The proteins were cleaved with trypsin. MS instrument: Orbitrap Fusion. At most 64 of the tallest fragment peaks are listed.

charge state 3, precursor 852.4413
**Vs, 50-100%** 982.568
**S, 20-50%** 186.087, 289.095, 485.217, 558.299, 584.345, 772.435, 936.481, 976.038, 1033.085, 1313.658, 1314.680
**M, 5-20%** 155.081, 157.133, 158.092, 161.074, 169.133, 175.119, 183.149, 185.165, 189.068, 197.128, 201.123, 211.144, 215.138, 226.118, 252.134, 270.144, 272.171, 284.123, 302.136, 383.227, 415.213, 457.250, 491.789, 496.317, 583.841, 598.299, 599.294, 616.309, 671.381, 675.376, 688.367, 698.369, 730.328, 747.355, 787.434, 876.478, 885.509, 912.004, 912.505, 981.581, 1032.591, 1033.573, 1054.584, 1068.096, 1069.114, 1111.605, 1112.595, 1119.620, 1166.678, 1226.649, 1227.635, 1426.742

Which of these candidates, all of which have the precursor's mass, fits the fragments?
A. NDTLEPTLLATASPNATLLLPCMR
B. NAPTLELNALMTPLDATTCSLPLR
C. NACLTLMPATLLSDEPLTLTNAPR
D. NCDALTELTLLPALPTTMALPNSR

The answer is C, NACLTLMPATLLSDEPLTLTNAPR.

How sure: 99%
Peaks accounted for: 175.119 -> y1 | 272.171 -> y2 | 457.250 -> y4 | 558.299 -> y5 | 671.381 -> y6 | 772.435 -> y7 | 885.509 -> y8 | 982.568 -> y9 | 491.789 -> y9²⁺ | 1111.605 -> y10 | 1226.649 -> y11 | 1313.658 -> y12 | 1426.742 -> y13 | 186.087 -> b2 | 289.095 -> b3 | 616.309 -> b6 | 747.355 -> b7 | 485.217 -> b5-H2O | 598.299 -> b6-H2O | 599.294 -> b6-NH3 | 730.328 -> b7-NH3 | 158.092 -> a2 | 183.149 -> int(PL-CO) | 197.128 -> int(LT-H2O) | 201.123 -> int(LS) | 211.144 -> int(PL) | 215.138 -> int(LT) | 252.134 -> int(PAT-H2O) | 270.144 -> int(PAT) | 383.227 -> int(PATL)